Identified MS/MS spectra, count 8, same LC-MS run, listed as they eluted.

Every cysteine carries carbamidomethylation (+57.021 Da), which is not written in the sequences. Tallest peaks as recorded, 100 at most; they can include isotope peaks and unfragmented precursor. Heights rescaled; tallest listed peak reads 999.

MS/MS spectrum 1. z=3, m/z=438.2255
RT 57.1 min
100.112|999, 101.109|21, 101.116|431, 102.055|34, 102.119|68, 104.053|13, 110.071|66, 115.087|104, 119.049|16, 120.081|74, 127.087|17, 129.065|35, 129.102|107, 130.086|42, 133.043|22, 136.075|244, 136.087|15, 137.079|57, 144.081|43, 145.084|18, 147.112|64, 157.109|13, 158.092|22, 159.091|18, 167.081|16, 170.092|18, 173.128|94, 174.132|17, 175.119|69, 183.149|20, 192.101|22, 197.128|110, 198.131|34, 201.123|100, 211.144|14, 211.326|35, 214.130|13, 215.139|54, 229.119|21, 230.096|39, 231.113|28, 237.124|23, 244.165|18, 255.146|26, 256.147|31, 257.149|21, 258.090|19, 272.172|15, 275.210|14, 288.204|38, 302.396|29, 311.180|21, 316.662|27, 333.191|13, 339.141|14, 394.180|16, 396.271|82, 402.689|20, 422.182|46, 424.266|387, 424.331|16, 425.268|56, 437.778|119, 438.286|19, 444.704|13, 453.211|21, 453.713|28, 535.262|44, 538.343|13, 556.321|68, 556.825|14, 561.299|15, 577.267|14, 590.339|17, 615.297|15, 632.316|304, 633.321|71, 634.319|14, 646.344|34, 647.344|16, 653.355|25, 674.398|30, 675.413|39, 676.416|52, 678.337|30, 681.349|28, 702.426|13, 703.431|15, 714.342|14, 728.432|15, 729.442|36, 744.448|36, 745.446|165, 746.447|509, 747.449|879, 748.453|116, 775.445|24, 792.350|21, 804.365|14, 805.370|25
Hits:
- RGPLPCPLCSR (prob. 99%)
Calculated monoisotopic mass: 1311.6540 Da
Explained peaks:
133.04	immonium C(cam)
157.11	y1-H2O
158.09	y1-NH3
175.12	y1
214.13	b2
311.18	b3
316.66	y5^2+
396.27	a4
422.18	y3
424.27	b4
425.27	b4 13C
535.26	y4
615.30	y5-NH3
632.32	y5
633.32	y5 13C
634.32	y5 13C2
653.36	a6
681.35	b6
792.35	y6

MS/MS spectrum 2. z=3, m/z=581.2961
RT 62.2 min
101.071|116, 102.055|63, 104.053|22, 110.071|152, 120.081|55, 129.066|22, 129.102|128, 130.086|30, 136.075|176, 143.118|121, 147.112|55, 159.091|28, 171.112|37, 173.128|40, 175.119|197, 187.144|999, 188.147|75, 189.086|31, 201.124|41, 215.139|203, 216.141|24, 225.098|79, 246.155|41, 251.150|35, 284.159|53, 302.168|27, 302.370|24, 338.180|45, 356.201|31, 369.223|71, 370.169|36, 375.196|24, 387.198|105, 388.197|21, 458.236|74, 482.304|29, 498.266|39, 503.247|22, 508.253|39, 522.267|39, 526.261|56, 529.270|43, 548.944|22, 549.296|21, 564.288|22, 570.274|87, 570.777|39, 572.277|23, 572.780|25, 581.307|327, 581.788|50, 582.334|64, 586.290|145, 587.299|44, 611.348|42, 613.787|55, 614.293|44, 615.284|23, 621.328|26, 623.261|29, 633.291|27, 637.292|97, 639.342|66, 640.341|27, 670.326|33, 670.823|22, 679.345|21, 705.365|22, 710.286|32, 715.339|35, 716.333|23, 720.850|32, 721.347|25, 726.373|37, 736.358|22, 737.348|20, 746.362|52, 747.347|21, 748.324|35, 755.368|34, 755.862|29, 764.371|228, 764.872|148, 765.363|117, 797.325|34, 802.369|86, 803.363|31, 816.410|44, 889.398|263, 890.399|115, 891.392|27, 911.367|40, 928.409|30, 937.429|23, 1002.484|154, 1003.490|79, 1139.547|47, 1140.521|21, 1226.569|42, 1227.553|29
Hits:
- TLSTLSHLSSEGAAPDR (prob. 99%)
Calculated monoisotopic mass: 1740.8642 Da
Explained peaks:
101.07	GA-CO internal
102.06	immonium E
110.07	immonium H
129.07	GA internal
173.13	LS-CO internal
175.12	y1
187.14	a2
188.15	a2 13C
189.09	ST internal
201.12	LS internal
215.14	b2
216.14	b2 13C
225.10	SH internal
251.15	HL internal
284.16	b3-H2O
302.17	b3
338.18	LSH internal
370.17	y3-NH3
387.20	y3
388.20	y3 13C
458.24	y4
529.27	y5
570.27	y11^2+
570.78	y11^2+ 13C
586.29	y6
587.30	y6 13C
613.79	y12^2+
614.29	y12^2+ 13C
670.33	y13^2+
670.82	y13^2+ 13C
715.34	y7
716.33	y7 13C
720.85	y14^2+
721.35	y14^2+ 13C
755.37	y15-H2O^2+
755.86	y15-H2O^2+ 13C
764.37	y15^2+
764.87	y15^2+ 13C
765.36	y15^2+ 13C2
802.37	y8
803.36	y8 13C
889.40	y9
890.40	y9 13C
891.39	y9 13C2
1002.48	y10
1003.49	y10 13C
1139.55	y11
1226.57	y12
1227.55	y12 13C

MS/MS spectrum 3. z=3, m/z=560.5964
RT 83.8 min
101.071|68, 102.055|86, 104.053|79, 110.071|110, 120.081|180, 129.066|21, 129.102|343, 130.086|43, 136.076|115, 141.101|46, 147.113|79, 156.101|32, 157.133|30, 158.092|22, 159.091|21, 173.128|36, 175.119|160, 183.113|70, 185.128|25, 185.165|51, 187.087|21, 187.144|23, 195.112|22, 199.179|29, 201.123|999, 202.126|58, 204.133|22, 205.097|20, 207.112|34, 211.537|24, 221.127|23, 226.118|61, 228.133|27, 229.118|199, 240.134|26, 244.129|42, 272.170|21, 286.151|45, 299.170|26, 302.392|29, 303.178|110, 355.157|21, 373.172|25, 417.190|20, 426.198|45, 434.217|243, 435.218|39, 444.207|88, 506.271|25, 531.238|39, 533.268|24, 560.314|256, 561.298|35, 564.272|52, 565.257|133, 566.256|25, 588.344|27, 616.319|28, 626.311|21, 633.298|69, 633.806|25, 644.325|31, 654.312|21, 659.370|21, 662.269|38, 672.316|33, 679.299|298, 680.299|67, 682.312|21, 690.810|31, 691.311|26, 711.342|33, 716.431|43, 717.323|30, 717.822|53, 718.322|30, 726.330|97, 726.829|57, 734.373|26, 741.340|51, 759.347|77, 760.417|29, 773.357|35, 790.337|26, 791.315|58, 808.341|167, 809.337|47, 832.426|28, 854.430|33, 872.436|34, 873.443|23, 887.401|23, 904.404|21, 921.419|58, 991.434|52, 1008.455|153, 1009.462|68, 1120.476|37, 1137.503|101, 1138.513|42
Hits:
- DLADKESLENMMQR (prob. 99%)
Calculated monoisotopic mass: 1678.7655 Da
From protein: Citron Rho-interacting kinase (Cit, P49025)
Residues: 776-789
Explained peaks:
101.07	immonium Q
102.06	immonium E
104.05	immonium M
157.13	LA-CO internal
158.09	y1-NH3
175.12	y1
185.13	LA internal
201.12	a2
202.13	a2 13C
229.12	b2
244.13	DK internal
286.15	y2-NH3
303.18	y2
355.16	DKE-H2O internal
373.17	DKE internal
417.19	y3-NH3
434.22	y3
435.22	y3 13C
444.21	ADKE internal
565.26	y4
566.26	y4 13C
633.30	y10^2+
633.81	y10^2+ 13C
644.33	a6
654.31	b6-H2O
662.27	y5-NH3
672.32	b6
679.30	y5
680.30	y5 13C
682.31	y11-NH3^2+
690.81	y11^2+
691.31	y11^2+ 13C
717.32	y12-H2O^2+
717.82	y12-NH3^2+
718.32	y12-NH3^2+ 13C
726.33	y12^2+
726.83	y12^2+ 13C
741.34	b7-H2O
759.35	b7
790.34	y6-H2O
791.32	y6-NH3
808.34	y6
809.34	y6 13C
854.43	b8-H2O
872.44	b8
873.44	b8 13C
904.40	y7-NH3
921.42	y7
991.43	y8-NH3
1008.46	y8
1009.46	y8 13C
1120.48	y9-NH3
1137.50	y9
1138.51	y9 13C

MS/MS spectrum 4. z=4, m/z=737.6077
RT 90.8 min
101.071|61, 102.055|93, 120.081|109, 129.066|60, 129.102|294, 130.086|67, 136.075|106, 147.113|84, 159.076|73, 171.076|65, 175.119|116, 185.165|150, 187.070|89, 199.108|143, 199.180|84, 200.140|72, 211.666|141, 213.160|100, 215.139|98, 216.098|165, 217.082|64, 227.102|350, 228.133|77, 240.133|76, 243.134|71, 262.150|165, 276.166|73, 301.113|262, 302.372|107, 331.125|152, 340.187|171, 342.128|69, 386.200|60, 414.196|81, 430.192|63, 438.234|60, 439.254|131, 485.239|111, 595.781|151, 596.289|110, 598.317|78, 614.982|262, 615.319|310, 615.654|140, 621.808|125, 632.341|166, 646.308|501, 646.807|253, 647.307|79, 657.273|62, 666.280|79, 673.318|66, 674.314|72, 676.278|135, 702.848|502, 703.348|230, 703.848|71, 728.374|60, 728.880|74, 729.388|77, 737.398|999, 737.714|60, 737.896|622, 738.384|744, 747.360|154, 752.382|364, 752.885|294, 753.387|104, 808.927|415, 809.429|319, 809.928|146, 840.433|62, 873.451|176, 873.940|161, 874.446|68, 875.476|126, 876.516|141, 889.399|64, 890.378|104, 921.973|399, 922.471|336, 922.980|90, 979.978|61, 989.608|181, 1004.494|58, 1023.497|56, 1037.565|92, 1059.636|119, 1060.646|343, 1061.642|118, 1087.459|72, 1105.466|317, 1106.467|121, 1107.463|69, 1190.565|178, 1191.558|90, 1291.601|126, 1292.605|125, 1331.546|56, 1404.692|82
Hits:
- TNDVKDSETDPELVITGEEKDIQESR (prob. 99%)
Calculated monoisotopic mass: 2946.3942 Da
From protein: Transport and Golgi organization protein 1 homolog (Mia3, Q8BI84)
Residues: 435-460
Explained peaks:
101.07	immonium Q
102.06	immonium E
159.08	TG internal
175.12	y1
185.17	LV-CO internal
199.11	PE-CO internal
213.16	LV internal
215.14	IT internal
216.10	b2
217.08	SE internal
227.10	PE internal
243.13	EL internal
262.15	y2
331.13	b3
340.19	PEL internal
342.13	DPE internal
430.19	b4
438.23	y7^2+
439.25	PELV internal
595.78	y10^2+
596.29	y10^2+ 13C
614.98	y16^3+
615.32	y16^3+ 13C
615.65	y16^3+ 13C2
632.34	y5
646.31	y11^2+
646.81	y11^2+ 13C
647.31	y11^2+ 13C2
657.27	b12-H2O^2+
666.28	b12^2+
673.32	b6
702.85	y12^2+
703.35	y12^2+ 13C
703.85	y12^2+ 13C2
747.36	y6
752.38	y13^2+
752.89	y13^2+ 13C
753.39	y13^2+ 13C2
808.93	y14^2+
809.43	y14^2+ 13C
809.93	y14^2+ 13C2
873.45	y15^2+
873.94	y15^2+ 13C
874.45	y15^2+ 13C2
875.48	y7
889.40	b8
921.97	y16^2+
922.47	y16^2+ 13C
922.98	y16^2+ 13C2
1004.49	y8
1087.46	b10-H2O
1105.47	b10
1106.47	b10 13C
1107.46	b10 13C2
1190.57	y10
1191.56	y10 13C
1291.60	y11
1292.61	y11 13C
1331.55	b12
1404.69	y12
Further peaks fit a co-eluting peptide: DANIALLELSASKK (2+), giving y1 147.11, b2 187.07, b3 301.11, b4 414.20, b5 485.24, b6 598.32, b8 840.43, y10 1059.64

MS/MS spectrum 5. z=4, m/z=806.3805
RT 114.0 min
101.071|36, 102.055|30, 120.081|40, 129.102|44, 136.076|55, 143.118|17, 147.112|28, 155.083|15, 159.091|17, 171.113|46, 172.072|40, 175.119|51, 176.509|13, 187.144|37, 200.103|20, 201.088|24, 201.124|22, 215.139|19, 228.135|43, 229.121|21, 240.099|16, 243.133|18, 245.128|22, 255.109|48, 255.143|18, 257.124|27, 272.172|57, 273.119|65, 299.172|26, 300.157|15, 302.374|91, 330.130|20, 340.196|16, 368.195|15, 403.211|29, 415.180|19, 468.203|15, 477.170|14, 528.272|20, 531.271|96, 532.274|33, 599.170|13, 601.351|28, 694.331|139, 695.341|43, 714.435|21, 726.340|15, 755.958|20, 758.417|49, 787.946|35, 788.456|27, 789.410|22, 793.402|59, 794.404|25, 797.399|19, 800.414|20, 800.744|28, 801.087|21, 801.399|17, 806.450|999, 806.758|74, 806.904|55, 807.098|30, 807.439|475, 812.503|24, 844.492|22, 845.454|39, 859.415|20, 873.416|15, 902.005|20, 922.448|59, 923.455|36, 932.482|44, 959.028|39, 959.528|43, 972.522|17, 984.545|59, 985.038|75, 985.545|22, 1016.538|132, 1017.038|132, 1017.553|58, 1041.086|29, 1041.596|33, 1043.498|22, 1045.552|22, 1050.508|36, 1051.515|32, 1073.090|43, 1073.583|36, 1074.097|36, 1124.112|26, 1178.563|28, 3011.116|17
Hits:
- VAEDLESEGLM[Oxidation]AEEVQAVQQQEVYGAMPR (prob. 99%)
Calculated monoisotopic mass: 3221.4857 Da
From protein: Spectrin alpha chain, non-erythrocytic 1 (Sptan1, P16546)
Residues: 1153-1181
Explained peaks:
101.07	immonium Q
102.06	immonium E
136.08	immonium Y
143.12	a2
171.11	b2
175.12	y1
255.14	y2-NH3
272.17	y2
299.17	VQA internal
300.16	b3
330.13	AEE internal
403.21	y3
415.18	b4
477.17	M[Oxidation]AEE internal
528.27	b5
531.27	y5
532.27	y5 13C
694.33	y6
695.34	y6 13C
726.34	b7-H2O
793.40	y7
794.40	y7 13C
922.45	y8
923.46	y8 13C
1043.50	b10
1050.51	y9
1051.52	y9 13C
1178.56	y10

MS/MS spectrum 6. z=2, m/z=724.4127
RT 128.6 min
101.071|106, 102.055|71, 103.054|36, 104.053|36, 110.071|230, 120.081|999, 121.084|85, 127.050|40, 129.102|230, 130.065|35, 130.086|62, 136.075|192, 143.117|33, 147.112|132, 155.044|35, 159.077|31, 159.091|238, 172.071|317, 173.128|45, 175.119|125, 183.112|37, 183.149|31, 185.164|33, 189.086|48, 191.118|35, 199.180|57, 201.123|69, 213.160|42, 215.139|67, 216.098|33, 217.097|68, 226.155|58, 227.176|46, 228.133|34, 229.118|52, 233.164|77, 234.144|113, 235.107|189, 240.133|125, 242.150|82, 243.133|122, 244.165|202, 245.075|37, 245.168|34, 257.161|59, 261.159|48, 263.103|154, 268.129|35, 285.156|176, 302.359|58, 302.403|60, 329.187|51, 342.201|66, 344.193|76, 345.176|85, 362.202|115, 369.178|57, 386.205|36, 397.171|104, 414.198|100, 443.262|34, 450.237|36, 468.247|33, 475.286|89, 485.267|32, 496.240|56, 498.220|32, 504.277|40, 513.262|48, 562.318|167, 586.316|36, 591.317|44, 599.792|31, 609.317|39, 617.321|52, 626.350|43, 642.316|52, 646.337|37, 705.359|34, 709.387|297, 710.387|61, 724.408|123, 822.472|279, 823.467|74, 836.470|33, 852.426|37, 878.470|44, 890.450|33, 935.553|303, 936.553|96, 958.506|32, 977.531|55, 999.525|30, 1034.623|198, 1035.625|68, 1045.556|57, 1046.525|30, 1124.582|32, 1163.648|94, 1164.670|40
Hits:
- GNLEVLLFSIQSK (prob. 99%)
Calculated monoisotopic mass: 1446.8082 Da
Explained peaks:
101.07	immonium Q
102.06	immonium E
120.08	immonium F
121.08	immonium F 13C
129.10	y1-H2O
130.09	y1-NH3
147.11	y1
155.04	b2-NH3
172.07	b2
173.13	SI-CO internal
183.11	SI-H2O internal
185.16	VL-CO internal
199.18	LL-CO internal
201.12	SI internal
213.16	VL internal
215.14	LE-CO internal
216.10	QS internal
217.10	FS-H2O internal
227.18	LL internal
228.13	NL internal
229.12	EV internal
233.16	LF-CO internal
234.14	y2
235.11	FS internal
242.15	IQ internal
243.13	LE internal
257.16	a3
261.16	LF internal
268.13	b3-NH3
285.16	b3
329.19	SIQ internal
342.20	LEV internal
344.19	y3-H2O
345.18	y3-NH3
362.20	y3
386.21	a4
397.17	b4-NH3
414.20	b4
475.29	y4
485.27	a5
496.24	b5-NH3
513.26	b5
562.32	y5
609.32	b6-NH3
626.35	b6
709.39	y6
710.39	y6 13C
724.41	prec^2+
822.47	y7
823.47	y7 13C
935.55	y8
936.55	y8 13C
1034.62	y9
1035.63	y9 13C

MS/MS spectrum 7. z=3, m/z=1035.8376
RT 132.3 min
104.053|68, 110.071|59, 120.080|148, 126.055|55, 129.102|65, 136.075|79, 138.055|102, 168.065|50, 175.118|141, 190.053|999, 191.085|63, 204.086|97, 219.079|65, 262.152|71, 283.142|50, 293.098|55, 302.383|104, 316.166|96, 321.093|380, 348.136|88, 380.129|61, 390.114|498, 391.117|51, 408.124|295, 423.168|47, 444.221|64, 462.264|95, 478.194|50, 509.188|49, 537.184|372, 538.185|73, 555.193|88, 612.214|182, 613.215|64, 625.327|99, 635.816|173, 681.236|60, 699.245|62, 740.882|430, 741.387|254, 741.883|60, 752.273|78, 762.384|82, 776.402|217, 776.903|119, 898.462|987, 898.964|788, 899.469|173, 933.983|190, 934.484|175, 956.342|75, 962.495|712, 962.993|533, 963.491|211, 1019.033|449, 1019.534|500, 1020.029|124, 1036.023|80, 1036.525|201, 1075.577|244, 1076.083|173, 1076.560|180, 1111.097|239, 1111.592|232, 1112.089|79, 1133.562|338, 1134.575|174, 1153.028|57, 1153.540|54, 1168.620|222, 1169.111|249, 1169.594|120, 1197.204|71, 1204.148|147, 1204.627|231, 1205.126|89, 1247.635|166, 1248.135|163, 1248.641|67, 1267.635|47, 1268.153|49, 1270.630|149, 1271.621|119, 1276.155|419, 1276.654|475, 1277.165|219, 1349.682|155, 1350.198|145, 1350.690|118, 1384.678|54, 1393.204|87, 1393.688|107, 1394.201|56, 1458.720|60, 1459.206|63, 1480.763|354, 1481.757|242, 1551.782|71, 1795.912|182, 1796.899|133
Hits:
- [Acetyl]-M[Oxidation]MSFGSADALLGAPFAPLHGGGSLHYSLSR (prob. 90%)
- [Acetyl]-MM[Oxidation]SFGSADALLGAPFAPLHGGGSLHYSLSR (prob. 10%)
Localization is not certain.
Calculated monoisotopic mass: 3104.4848 Da
From protein: Neurofilament heavy polypeptide (Nefh, P19246)
Residues: 1-30
Explained peaks, assuming the first:
104.05	immonium M
110.07	immonium H
120.08	immonium F
136.08	immonium Y
175.12	y1
190.05	b1
191.09	MS-CO internal
219.08	MS internal
262.15	y2
293.10	a2
316.17	APF internal
321.09	b2
380.13	a3
390.11	b3-H2O
391.12	b3-H2O 13C
408.12	b3
423.17	MSFG internal
462.26	y4
537.18	b4-H2O
538.19	b4-H2O 13C
555.19	b4
612.21	b5
613.22	b5 13C
625.33	y5
635.82	y12^2+
681.24	b6-H2O
699.25	b6
740.88	y14^2+
741.39	y14^2+ 13C
741.88	y14^2+ 13C2
752.27	b7-H2O
762.38	y6
776.40	y15^2+
776.90	y15^2+ 13C
898.46	y17^2+
898.96	y17^2+ 13C
899.47	y17^2+ 13C2
933.98	y18^2+
934.48	y18^2+ 13C
956.34	b9
962.50	y8
963.49	y8 13C
1019.03	y20^2+
1019.53	y20^2+ 13C
1020.03	y20^2+ 13C2
1075.58	y21^2+
1076.08	y21^2+ 13C
1076.56	y10
1111.10	y22^2+
1111.59	y22^2+ 13C
1112.09	y22^2+ 13C2
1133.56	y11
1134.58	y11 13C
1168.62	y23^2+
1169.11	y23^2+ 13C
1169.59	y23^2+ 13C2
1247.64	y25^2+
1248.14	y25^2+ 13C
1248.64	y25^2+ 13C2
1267.64	y26-NH3^2+
1268.15	y26-NH3^2+ 13C
1270.63	y12
1271.62	y12 13C
1276.16	y26^2+
1276.65	y26^2+ 13C
1277.17	y26^2+ 13C2
1349.68	y27^2+
1350.20	y27^2+ 13C
1350.69	y27^2+ 13C2
1384.68	y28-NH3^2+
1393.20	y28^2+
1393.69	y28^2+ 13C
1394.20	y28^2+ 13C2
1458.72	y29^2+
1459.21	y29^2+ 13C
1480.76	y14
1481.76	y14 13C
1551.78	y15
1795.91	y17
1796.90	y17 13C

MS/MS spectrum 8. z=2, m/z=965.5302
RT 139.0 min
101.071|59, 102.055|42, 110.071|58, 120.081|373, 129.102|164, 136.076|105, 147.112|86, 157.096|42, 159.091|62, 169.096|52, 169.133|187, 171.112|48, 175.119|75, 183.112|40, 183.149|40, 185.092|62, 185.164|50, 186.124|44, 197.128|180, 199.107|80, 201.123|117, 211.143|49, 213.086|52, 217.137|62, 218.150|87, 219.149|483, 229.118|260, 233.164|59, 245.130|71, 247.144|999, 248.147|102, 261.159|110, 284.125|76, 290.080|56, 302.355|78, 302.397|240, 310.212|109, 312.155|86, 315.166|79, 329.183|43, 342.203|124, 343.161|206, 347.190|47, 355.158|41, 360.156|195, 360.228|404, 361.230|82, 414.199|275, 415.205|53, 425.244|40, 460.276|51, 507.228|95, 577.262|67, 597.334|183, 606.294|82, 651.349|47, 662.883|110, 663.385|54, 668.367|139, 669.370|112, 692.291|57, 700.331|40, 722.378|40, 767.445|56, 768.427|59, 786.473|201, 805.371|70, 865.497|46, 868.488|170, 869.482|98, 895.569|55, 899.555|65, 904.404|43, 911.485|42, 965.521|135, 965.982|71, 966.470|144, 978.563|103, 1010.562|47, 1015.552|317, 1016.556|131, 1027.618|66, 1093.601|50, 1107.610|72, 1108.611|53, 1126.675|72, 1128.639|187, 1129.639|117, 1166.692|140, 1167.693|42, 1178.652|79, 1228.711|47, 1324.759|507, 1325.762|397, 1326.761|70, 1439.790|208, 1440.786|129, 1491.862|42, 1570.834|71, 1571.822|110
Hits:
- VFLMDPVIFTVAHLEAK (prob. 99%)
Calculated monoisotopic mass: 1929.0434 Da
Explained peaks:
102.06	immonium E
110.07	immonium H
120.08	immonium F
129.10	y1-H2O
147.11	y1
169.13	PV-CO internal
171.11	VA internal
185.09	DP-CO internal
197.13	PV internal
201.12	y2-NH3
213.09	DP internal
217.14	LM-CO internal
218.15	y2
219.15	a2
233.16	FL-CO internal
245.13	LM internal
247.14	b2
248.15	b2 13C
261.16	FL internal
310.21	PVI internal
312.16	DPV internal
329.18	y3-H2O
347.19	y3
360.16	LMD internal
360.23	b3
361.23	b3 13C
425.24	DPVI internal
460.28	y4
507.23	FLMD internal
597.33	y5
606.29	b5
651.35	y6-NH3
662.88	y12^2+
663.39	y12^2+ 13C
668.37	y6
669.37	y6 13C
767.45	y7
868.49	y8
869.48	y8 13C
965.52	prec^2+
1015.55	y9
1016.56	y9 13C
1128.64	y10
1129.64	y10 13C
1324.76	y12
1325.76	y12 13C
1326.76	y12 13C2
1439.79	y13
1440.79	y13 13C
1570.83	y14
1571.82	y14 13C

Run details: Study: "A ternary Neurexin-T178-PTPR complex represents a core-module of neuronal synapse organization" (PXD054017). Organisms in this study: Mus musculus and Rattus norvegicus. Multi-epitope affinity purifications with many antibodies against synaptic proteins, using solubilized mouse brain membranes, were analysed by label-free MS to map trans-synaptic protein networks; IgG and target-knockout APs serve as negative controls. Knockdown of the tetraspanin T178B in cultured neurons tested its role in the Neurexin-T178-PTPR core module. Conditions of this sample: material: brain membrane fraction; treatment: none (input membranes); method: Q Exactive HF-X, HCD top25. The digesting enzyme was trypsin. Note that fragmentation was by HCD.